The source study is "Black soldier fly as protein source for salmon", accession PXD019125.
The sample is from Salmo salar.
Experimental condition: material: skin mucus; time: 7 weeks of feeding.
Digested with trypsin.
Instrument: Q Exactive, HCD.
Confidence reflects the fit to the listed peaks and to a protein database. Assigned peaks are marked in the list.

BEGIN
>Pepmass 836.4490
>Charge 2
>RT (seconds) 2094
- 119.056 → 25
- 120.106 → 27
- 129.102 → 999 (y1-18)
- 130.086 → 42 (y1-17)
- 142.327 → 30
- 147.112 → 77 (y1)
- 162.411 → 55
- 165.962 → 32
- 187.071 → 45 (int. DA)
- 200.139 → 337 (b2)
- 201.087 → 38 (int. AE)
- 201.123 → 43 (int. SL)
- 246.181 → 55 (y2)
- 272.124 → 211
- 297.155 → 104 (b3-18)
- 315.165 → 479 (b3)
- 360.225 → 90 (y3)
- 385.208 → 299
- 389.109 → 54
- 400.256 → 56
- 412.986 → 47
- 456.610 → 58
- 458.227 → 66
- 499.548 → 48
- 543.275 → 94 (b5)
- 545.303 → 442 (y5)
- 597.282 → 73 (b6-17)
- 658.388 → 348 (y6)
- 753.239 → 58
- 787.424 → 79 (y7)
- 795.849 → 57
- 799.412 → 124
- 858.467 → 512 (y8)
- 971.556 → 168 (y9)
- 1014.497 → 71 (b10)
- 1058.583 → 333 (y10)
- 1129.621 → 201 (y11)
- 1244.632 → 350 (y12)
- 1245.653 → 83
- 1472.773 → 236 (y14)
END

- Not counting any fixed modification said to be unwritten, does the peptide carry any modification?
  The answer is no.

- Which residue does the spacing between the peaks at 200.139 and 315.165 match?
  A gap of 115.026 fits aspartate (D), residue mass 115.027.

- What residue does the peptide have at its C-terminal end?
  The residue is lysine (K).

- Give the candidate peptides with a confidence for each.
  AKDIDASLAELGQNVK (99%)